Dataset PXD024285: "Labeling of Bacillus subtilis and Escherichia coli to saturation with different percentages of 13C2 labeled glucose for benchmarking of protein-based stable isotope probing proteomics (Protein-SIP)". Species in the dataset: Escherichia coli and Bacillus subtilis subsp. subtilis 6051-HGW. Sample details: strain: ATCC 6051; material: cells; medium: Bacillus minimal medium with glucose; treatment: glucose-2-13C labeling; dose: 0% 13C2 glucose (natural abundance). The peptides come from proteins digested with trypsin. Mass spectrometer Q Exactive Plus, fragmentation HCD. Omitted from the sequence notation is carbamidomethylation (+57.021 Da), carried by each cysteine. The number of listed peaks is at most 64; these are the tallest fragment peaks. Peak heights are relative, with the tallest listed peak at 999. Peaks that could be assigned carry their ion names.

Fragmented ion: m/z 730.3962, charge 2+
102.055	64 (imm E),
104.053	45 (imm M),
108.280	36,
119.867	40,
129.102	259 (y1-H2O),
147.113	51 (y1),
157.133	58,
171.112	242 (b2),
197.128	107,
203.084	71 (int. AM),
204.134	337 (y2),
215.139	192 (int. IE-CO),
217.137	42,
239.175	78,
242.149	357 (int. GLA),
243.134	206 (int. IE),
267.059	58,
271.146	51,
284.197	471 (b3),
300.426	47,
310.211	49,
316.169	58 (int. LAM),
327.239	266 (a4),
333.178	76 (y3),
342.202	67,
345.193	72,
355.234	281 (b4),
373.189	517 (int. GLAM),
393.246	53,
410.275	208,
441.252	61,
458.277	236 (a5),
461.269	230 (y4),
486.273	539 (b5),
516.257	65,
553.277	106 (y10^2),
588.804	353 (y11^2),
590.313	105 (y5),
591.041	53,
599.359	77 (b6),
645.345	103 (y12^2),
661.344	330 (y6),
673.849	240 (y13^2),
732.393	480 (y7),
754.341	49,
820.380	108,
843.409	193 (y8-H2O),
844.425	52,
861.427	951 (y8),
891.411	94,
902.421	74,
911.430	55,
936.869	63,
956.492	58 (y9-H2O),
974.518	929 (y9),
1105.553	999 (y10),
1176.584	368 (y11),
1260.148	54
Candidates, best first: {"IGLAMIEAAEKEGK": 0.99}
Modifications: none
Theoretical neutral mass: 1458.7752 Da
Precursor error: +1.8 ppm
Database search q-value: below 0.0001
Source protein: Cysteine synthase (cysK, P37887)
Position in protein: 48-61
Measured neutral mass: 1458.778 Da